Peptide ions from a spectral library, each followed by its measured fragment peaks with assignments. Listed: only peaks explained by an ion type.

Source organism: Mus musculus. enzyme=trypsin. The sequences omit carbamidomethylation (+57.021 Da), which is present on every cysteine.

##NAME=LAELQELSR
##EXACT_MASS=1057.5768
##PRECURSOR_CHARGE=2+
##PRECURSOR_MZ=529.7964
| Ion m/z | int | label |
| :-: | :-: | :-: |
| 945.501 | 63 | y8 |
| 874.462 | 100 | y7 |
| 856.459 | 15 | y7-H2O |
| 745.419 | 73 | y6 |
| 632.335 | 71 | y5 |
| 615.307 | 14 | y5-NH3 |
| 614.321 | 11 | y5-H2O |
| 504.277 | 44 | y4 |
| 486.265 | 4 | y4-H2O |
| 427.251 | 4 | b4 |
| 375.234 | 24 | y3 |
| 371.191 | 7 | int ELQ |
| 364.698 | 3 | y6-NH3²⁺ |
| 353.182 | 8 | int ELQ-H2O |
| 314.171 | 35 | b3 |
| 307.665 | 7 | y5-H2O²⁺ |
| 296.158 | 3 | b3-H2O |
| 286.177 | 4 | a3 |
| 262.150 | 19 | y2 |
| 258.107 | 6 | int QE |
| 245.125 | 4 | y2-NH3 |
| 243.135 | 4 | int EL |
| 242.149 | 7 | int LQ |
| 225.123 | 7 | int EL-H2O |
| 215.138 | 13 | int EL-CO |
| 201.123 | 4 | int LS |
| 201.087 | 13 | int AE |
| 185.128 | 82 | b2 |
| 175.119 | 23 | y1 |
| 173.092 | 7 | int AE-CO |
| 158.092 | 6 | y1-NH3 |
| 157.133 | 66 | a2 |
| 112.087 | 3 | R-NH3 immonium |
| 102.055 | 9 | E immonium |
| 101.071 | 10 | Q immonium |
$$$$
How sure: 0.99

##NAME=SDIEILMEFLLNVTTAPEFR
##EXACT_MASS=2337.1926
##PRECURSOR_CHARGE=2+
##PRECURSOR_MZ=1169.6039
| Ion m/z | int | label |
| :-: | :-: | :-: |
| 1667.850 | 18 | y14 |
| 1536.804 | 20 | y13 |
| 1517.795 | 6 | b13 |
| 1407.759 | 23 | y12 |
| 1260.688 | 28 | y11 |
| 1191.594 | 9 | b10 |
| 1147.605 | 49 | y10 |
| 1130.577 | 3 | y10-NH3 |
| 1078.513 | 17 | b9 |
| 1060.505 | 6 | b9-H2O |
| 1050.509 | 3 | a9 |
| 1034.525 | 60 | y9 |
| 1017.499 | 5 | y9-NH3 |
| 931.443 | 17 | b8 |
| 920.485 | 20 | y8 |
| 821.413 | 47 | y7 |
| 804.387 | 3 | y7-NH3 |
| 802.403 | 12 | b7 |
| 720.368 | 27 | y6 |
| 671.363 | 22 | b6 |
| 643.364 | 5 | a6 |
| 619.318 | 35 | y5 |
| 558.277 | 42 | b5 |
| 548.282 | 100 | y4 |
| 540.269 | 10 | b5-H2O |
| 531.260 | 12 | y4-NH3 |
| 530.280 | 10 | a5 |
| 521.243 | 5 | int LMEF |
| 471.248 | 3 | int DIEI |
| 445.192 | 45 | b4 |
| 427.182 | 8 | b4-H2O |
| 417.196 | 5 | a4 |
| 408.158 | 5 | int MEF |
| 374.170 | 5 | int PEF |
| 358.162 | 3 | int DIE |
| 356.217 | 9 | int IEI |
| 338.207 | 3 | int IEI-H2O |
| 322.186 | 36 | y2 |
| 316.149 | 19 | b3 |
| 305.160 | 3 | y2-NH3 |
| 298.140 | 3 | b3-H2O |
| 288.155 | 3 | a3 |
| 277.118 | 2 | int EF |
| 261.090 | 5 | int ME |
| 245.131 | 3 | int LM |
| 243.132 | 16 | int IE |
| 229.118 | 3 | int DI |
| 227.175 | 2 | int IL |
| 215.139 | 6 | int IE-CO |
| 203.066 | 3 | b2 |
| 201.123 | 4 | int VT |
| 199.179 | 3 | int IL-CO |
| 175.119 | 14 | y1 |
| 120.081 | 3 | F immonium |
$$$$
How sure: 0.99